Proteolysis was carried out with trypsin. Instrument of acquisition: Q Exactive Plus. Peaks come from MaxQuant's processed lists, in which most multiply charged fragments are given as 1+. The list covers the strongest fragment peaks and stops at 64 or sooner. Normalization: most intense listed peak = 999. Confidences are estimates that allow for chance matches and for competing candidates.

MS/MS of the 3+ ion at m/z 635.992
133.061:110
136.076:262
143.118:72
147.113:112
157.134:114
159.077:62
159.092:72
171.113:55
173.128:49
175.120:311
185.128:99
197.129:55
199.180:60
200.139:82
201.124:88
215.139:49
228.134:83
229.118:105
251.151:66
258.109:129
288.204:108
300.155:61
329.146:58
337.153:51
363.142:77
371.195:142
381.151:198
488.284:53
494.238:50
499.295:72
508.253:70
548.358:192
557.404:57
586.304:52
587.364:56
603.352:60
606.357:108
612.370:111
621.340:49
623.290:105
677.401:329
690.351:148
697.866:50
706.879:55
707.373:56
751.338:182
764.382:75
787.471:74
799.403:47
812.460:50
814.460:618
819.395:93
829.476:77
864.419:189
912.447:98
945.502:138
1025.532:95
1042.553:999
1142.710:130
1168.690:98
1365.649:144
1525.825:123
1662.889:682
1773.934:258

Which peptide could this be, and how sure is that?
DQHLEQLPMHEFLLR
How sure: 99%

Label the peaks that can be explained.
175.120 is y1, 288.204 is y2, 548.358 is y4, 677.401 is y5, 814.460 is y6, 945.502 is y7, 1042.553 is y8, 706.879 is y11++, 1525.825 is y12, 1662.889 is y13, 381.151 is b3, 494.238 is b4, 751.338 is b6, 864.419 is b7, 1025.532 is y8-NH3, 697.866 is y11-H2O++, 1773.934 is y14-NH3, 363.142 is b3-H2O, 251.151 is internal-HL, 258.109 is internal-EQ, 371.195 is internal-LEQ, 508.253 is internal-QHLE, 707.373 is y11++ M+1

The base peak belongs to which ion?
The peak at m/z 1042.553 is y8: the last 8 residues (PMHEFLLR), charge 1+.

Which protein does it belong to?
HTH-type transcriptional regulator MalT (malT, A0A156ZUZ5), residues 560 to 574.

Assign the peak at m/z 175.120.
You are looking at y1 at m/z 175.120, which corresponds to the last residue (R), charge 1+.